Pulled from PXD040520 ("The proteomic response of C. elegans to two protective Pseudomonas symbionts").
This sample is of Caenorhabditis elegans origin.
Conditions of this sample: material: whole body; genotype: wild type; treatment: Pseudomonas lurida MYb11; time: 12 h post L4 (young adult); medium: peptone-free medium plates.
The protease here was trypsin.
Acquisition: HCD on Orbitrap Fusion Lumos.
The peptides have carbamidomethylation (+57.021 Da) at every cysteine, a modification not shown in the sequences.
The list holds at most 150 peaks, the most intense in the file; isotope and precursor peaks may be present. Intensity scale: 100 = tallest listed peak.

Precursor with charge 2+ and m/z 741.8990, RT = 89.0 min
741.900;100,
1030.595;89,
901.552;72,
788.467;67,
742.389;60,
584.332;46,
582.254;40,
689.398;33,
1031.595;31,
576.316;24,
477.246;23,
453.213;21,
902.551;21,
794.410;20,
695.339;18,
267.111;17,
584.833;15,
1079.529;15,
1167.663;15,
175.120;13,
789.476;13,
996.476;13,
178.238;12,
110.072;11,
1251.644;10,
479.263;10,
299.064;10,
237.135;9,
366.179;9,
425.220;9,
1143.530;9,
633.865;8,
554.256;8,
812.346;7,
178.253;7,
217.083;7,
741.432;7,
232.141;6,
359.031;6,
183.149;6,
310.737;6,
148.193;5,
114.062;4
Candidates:
1) TDVHEIVLVGGSTR: 0.99
Modifications: none; Elemental formula: C63H107N19O22; Error: -0.2 ppm; Matched intensity: 80%; Cleavages seen: 9 of 13; Protein: Endoplasmic reticulum chaperone BiP homolog (hsp-4, P20163); Position in protein: 356-369; Species: Caenorhabditis elegans; Neutral mass: 1481.783 Da; Order not shown by the fragments: T1-D2, G10-T13
What each peak is:
mz,ion
175.120,y1
477.246,y5
576.316,y6
689.398,y7
788.467,y8
901.552,y9
1030.595,y10
1167.663,y11
584.332,y11++
633.865,y12++
217.083,b2
453.213,b4
582.254,b5
695.339,b6
794.410,b7
425.220,a4
741.900,p++
237.135,internal VH
267.111,internal HE
366.179,internal VHE
479.263,internal VHEI
110.072,immonium H
584.833,y11++ 13C
789.476,y8 13C
902.551,y9 13C
1031.595,y10 13C